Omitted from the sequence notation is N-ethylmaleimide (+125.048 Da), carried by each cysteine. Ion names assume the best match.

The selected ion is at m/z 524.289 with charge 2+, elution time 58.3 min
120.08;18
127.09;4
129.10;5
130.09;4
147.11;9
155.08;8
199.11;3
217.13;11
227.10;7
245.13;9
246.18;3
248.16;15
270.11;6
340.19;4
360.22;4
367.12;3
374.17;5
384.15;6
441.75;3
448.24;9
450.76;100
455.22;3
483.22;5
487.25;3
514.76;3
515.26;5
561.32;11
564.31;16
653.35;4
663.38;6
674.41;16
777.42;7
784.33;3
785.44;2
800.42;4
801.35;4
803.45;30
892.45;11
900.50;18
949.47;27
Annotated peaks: y1 at 147.11; y2 at 248.16; y4 at 448.24; y5 at 561.32; y6 at 674.41; y7 at 803.45; y8 at 900.50; y8++ at 450.76; b2 at 245.13; b3 at 374.17; b4 at 487.25; b7 at 800.42; y1-H2O at 129.10; y1-NH3 at 130.09; y7-H2O at 785.44; y8-H2O++ at 441.75; a2 at 217.13; int. PE-CO at 199.11; int. PE at 227.10; int. PEL at 340.19; int. PELIAE at 653.35; imm F at 120.08
Matches:
1. FPELIAETK | 99%
Mods: none; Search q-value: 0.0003; Precursor neutral mass: 1046.563 Da; Residues the ladder does not order: A6-E7

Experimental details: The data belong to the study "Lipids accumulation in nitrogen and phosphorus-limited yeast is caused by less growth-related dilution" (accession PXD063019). Species in the dataset: Yarrowia lipolytica and Rhodotorula toruloides. Sample details: strain: IFO0880; material: cells; method: label-free data-dependent acquisition, Orbitrap Fusion Lumos. Proteolysis: trypsin. Fragmentation by HCD.